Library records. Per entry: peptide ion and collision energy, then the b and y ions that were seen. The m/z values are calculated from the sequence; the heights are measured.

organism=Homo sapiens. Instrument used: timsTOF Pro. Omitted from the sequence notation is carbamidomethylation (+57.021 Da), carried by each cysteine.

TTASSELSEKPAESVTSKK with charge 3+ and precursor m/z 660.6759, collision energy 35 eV
448.204:8 (b5)
463.287:82 (y4)
473.764:85 (y9++)
537.811:82 (y10++)
645.849:62 (y12++)
649.388:41 (y6)
702.391:87 (y13++)
766.912:100 (y14++)
778.430:62 (y7)
853.944:67 (y16++)
889.463:53 (y17++)
946.520:34 (y9)
1203.658:20 (y11)
1290.690:41 (y12)

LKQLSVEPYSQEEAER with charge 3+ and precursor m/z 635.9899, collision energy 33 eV
304.162:98 (y2)
370.245:70 (b3)
375.199:84 (y3)
504.241:57 (y4)
554.749:100 (y9++)
633.284:90 (y5)
637.343:47 (b11++)
761.342:99 (y6)
798.472:47 (b7)
848.374:61 (y7)
1011.438:96 (y8)
1058.588:26 (b9)
1108.491:19 (y9)
1237.533:61 (y10)

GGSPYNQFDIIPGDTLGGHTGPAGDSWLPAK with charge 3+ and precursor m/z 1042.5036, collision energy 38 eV
315.203:62 (y3)
428.287:71 (y4)
462.198:61 (b5)
576.241:46 (b6)
704.300:41 (b7)
725.857:100 (y15++)
851.368:32 (b8)
966.395:26 (b9)
967.474:35 (y20++)
1014.477:45 (b20++)
1024.016:39 (y21++)
1042.987:75 (b21++)
1079.479:46 (b10)
1098.558:28 (y11)
1138.071:51 (y23++)
1192.563:46 (b11)
1211.605:44 (y24++)
1406.154:36 (b28++)

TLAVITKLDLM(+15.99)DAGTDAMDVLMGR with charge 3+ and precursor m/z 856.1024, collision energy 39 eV
476.265:94 (y4)
690.360:88 (y6)
821.401:73 (y7)
892.438:100 (y8)
955.582:67 (b9)
1102.563:79 (b21++)
1168.083:12 (b22++)

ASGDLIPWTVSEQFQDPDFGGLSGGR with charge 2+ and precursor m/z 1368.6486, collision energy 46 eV
376.194:73 (y4)
444.209:100 (b5)
557.293:80 (b6)
750.389:93 (y8)
840.425:72 (b8)
941.473:72 (b9)
962.469:53 (y10)
1077.496:66 (y11)
1127.573:50 (b11)
1384.674:27 (b13)
1480.682:67 (y14)

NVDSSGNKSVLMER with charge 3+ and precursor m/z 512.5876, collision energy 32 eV
435.202:73 (y3)
548.286:63 (y4)
551.280:60 (b11++)
604.309:96 (y11++)
647.354:68 (y5)
661.822:58 (y12++)
734.387:100 (y6)
862.482:55 (y7)
976.524:67 (y8)
1033.546:65 (y9)

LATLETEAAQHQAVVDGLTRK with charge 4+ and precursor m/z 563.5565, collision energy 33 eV
286.176:77 (b3)
345.201:35 (y6++)
574.367:50 (y5)
689.394:100 (y6)
711.894:79 (y13++)
788.462:47 (y7)
862.458:97 (y16++)
887.531:18 (y8)
926.979:38 (y17++)
958.568:21 (y9)
1086.627:9 (y10)
1223.686:39 (y11)
1351.744:8 (y12)

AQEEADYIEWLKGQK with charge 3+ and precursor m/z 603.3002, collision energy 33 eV
460.288:86 (y4)
573.372:41 (y5)
640.338:74 (y10++)
740.378:59 (y12++)
759.451:100 (y6)
888.494:42 (y7)
1001.578:49 (y8)